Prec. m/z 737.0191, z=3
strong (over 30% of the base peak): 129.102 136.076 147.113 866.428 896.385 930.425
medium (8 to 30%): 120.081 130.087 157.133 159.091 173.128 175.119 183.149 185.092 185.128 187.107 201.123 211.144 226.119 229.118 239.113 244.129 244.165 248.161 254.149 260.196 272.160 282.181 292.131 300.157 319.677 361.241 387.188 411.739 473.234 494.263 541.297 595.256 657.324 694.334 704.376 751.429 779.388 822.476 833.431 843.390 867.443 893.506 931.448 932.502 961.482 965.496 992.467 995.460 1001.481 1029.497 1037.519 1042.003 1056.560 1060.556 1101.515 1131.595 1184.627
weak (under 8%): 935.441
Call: THNQNVSDVLSM(+15.99)YDDITIK [confident, 99%]
Formula: C93H149N25O35S
Precursor mass error: -0.6 ppm
Bond coverage: 11 of 18
Precursor neutral mass: 2208.035 Da
Matched peaks: 147.113: y1, 260.196: y2, 361.241: y3, 704.376: y6, 867.443: y7, 1101.515: y9, 657.324: y11++, 239.113: b2, 595.256: b5, 694.334: b6, 896.385: b8, 995.460: b9, 129.102: y1-H2O, 130.087: y1-NH3, 1037.519: y9-CH4SO, 136.076: immonium Y

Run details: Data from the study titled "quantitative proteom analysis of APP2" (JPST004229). This sample is of Arabidopsis thaliana origin. The protease used was trypsin. Peptides were fragmented with HCD and the spectra were recorded on Orbitrap Exploris 480.